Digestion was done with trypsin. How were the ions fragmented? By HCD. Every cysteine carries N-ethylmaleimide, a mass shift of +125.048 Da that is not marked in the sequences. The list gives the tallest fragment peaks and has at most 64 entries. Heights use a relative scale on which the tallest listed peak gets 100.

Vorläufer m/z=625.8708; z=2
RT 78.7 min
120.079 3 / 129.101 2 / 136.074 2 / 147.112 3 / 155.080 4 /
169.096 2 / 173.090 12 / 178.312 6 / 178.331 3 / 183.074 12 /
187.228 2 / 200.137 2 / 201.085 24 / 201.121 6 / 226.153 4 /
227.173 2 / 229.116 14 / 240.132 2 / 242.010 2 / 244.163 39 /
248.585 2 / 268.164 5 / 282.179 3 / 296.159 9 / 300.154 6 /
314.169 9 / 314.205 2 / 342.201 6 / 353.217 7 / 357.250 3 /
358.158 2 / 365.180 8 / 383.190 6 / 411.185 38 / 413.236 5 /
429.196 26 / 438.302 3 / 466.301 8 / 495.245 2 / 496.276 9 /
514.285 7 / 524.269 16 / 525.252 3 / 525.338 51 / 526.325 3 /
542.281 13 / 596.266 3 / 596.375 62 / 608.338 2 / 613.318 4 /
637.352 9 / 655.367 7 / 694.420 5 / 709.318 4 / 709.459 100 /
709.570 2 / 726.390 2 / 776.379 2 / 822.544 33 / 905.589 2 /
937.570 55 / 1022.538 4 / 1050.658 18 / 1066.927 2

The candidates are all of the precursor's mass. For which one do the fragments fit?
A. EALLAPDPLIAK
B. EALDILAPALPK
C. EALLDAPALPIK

B. Looking at matched b and y ions, we get 5 for A, 15 for B and 9 for C.

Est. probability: 99%
Assigned peaks: 129.101 is y1-H2O, 147.112 is y1, 169.096 is internal AP, 173.090 is a2, 183.074 is b2-H2O, 201.085 is b2, 201.121 is internal LD-CO, 226.153 is y2-H2O, 227.173 is internal IL, 229.116 is internal LD, 240.132 is internal APA, 244.163 is y2, 282.179 is internal LAP, 296.159 is b3-H2O, 300.154 is internal ALD, 314.169 is b3, 342.201 is internal LDI, 353.217 is internal LAPA, 357.250 is y3, 411.185 is b4-H2O, 413.236 is internal ALDI, 429.196 is b4, 514.285 is a5, 524.269 is b5-H2O, 525.338 is y5, 542.281 is b5, 596.375 is y6, 637.352 is b6-H2O, 655.367 is b6, 709.459 is y7, 726.390 is b7, 822.544 is y8, 937.570 is y9, 1050.658 is y10